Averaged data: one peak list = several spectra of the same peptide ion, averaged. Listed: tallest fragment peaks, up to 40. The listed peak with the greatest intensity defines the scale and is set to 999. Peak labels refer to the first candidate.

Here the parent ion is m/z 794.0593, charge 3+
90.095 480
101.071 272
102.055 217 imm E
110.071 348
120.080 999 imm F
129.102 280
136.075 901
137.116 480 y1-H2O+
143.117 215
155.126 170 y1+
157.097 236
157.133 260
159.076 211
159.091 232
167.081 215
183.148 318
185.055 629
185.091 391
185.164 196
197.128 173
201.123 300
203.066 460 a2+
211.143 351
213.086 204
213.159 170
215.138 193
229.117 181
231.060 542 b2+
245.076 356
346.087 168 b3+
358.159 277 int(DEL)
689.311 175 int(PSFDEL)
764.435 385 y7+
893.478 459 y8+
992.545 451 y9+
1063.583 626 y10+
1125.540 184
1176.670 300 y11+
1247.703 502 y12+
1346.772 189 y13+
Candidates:
* DDDPSFDELVALAVETGR[Label:13C(6)15N(4)]EGVK[Label:13C(6)15N(2)] (prob. 0.90)
Modifications: a heavy SILAC label on R18 and a heavy SILAC label on K22
Molecular formula: C89[13C]12H160N20[15N]6O39
Monoisotopic mass: 2379.1561 Da
Bond coverage: 10 of 21
Organism: Escherichia coli
Order not shown by the fragments: P4-L9, T16-V21

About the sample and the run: Organism: Escherichia coli. Fragmented using HCD.